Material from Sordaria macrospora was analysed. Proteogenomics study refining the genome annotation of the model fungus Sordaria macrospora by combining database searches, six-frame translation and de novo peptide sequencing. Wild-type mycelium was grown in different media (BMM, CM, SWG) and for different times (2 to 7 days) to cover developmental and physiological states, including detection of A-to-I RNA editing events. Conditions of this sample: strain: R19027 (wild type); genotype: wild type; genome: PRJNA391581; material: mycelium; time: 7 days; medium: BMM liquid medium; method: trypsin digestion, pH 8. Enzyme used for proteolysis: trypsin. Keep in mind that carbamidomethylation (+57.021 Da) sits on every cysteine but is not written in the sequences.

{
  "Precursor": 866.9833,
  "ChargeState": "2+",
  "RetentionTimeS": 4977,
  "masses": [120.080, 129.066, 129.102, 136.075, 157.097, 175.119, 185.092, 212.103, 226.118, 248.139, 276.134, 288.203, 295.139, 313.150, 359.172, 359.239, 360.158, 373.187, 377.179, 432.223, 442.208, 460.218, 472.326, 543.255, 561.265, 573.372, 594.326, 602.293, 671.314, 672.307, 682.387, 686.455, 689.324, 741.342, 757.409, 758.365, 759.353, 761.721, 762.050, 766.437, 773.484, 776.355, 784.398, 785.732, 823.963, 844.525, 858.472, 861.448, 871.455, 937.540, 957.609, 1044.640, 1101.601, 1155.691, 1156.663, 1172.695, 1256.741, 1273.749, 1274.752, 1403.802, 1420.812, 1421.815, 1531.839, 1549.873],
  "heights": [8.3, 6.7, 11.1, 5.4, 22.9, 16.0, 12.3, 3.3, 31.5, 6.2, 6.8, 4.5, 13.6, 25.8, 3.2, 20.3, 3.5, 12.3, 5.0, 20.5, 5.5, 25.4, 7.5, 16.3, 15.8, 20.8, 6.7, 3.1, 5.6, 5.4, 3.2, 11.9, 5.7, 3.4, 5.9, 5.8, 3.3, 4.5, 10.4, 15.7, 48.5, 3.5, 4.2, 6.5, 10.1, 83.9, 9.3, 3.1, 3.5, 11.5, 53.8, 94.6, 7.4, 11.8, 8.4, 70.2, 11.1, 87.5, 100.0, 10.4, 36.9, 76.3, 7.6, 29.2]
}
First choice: SPQFTQSLASLTIALR
Match probability: 99%
PTMs: none; Formula: C77H129N21O24; Mass error: +0.1 ppm; Share of listed intensity explained: 76%; From protein: Pru domain-containing protein (SMACR_05728, A0A8S8ZEJ6); Protein positions: 332-347; Organism: Sordaria macrospora; Measured neutral mass: 1731.952 Da
Ion assignments:
- immonium F, 120.080
- a2, 157.097
- y1, 175.119
- b2, 185.092
- int PQ, 226.118
- int QF-CO, 248.139
- int QF, 276.134
- y2, 288.203
- b3-H2O, 295.139
- b3, 313.150
- int QFT-H2O, 359.172
- y3, 359.239
- int PQF, 373.187
- int QFT, 377.179
- a4, 432.223
- b4-H2O, 442.208
- b4, 460.218
- y4, 472.326
- b5-H2O, 543.255
- b5, 561.265
- y5, 573.372
- int PQFTQ, 602.293
- b6-H2O, 671.314
- y6, 686.455
- b6, 689.324
- y7, 773.484
- b7, 776.355
- y8, 844.525
- p-NH3^2, 858.472
- y9, 957.609
- y10, 1044.640
- y11, 1172.695
- y12, 1273.749
- y12 iso1, 1274.752
- y13, 1420.812
- y14-NH3, 1531.839